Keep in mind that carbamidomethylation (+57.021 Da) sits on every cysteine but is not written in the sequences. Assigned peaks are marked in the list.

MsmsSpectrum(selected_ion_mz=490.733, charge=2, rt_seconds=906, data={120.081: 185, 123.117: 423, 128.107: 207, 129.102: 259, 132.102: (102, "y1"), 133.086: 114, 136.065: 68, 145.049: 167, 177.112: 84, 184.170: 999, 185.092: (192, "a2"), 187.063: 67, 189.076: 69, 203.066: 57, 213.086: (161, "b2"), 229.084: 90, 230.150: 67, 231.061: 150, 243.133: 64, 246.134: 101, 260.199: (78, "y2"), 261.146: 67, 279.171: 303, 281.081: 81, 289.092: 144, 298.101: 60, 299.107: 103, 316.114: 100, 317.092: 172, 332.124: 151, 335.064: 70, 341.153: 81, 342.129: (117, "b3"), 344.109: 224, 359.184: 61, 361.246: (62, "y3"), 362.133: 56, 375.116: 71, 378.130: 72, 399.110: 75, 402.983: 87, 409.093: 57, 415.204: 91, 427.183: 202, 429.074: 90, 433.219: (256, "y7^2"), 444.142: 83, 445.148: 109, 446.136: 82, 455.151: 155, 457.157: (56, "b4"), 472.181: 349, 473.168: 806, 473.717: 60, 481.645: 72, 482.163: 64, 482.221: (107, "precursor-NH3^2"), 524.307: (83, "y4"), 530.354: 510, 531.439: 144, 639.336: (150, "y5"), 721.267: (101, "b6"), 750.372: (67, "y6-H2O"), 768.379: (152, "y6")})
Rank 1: DPEDYTKL 99%
Formula: C43H65N9O17
Calculated monoisotopic mass: 979.4498 Da
Cleavages seen: 7 of 7
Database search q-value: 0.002
Taxon: Homo sapiens
Stretches of unproven order: none

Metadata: Taxon: Homo sapiens. Sample details: strain: A375; material: melanoma cells; extract: MHC class I immunopeptides (mild acid elution); method: Orbitrap Astral, data dependent acquisition. Peptides analyzed as is, no protease digest. Note that fragmentation was by HCD.